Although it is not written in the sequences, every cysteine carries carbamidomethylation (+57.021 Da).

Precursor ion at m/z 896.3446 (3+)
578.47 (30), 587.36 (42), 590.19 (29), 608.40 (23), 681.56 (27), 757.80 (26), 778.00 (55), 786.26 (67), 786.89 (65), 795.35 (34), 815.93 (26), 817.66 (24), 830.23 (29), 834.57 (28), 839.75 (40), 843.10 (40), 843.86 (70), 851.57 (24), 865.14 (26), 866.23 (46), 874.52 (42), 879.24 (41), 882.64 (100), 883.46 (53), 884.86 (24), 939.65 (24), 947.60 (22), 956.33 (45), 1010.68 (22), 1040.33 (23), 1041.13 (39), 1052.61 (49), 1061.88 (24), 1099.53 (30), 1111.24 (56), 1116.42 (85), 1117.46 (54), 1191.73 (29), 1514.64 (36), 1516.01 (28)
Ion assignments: none made
Peptide: no peptide assigned

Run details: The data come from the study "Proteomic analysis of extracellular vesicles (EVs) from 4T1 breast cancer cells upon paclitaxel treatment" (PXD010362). Sample source (organism): Mus musculus. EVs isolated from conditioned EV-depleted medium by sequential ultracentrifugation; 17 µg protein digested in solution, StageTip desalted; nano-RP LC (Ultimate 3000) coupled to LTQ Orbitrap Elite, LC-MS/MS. Conditions of this sample: strain: 4T1; material: extracellular vesicles; treatment: paclitaxel; time: 72 h; medium: EV-depleted medium with 5% FBS. The mass spectrometer used for acquisition was LTQ Orbitrap Elite. The fragment scans are low resolution (about ±0.5 m/z).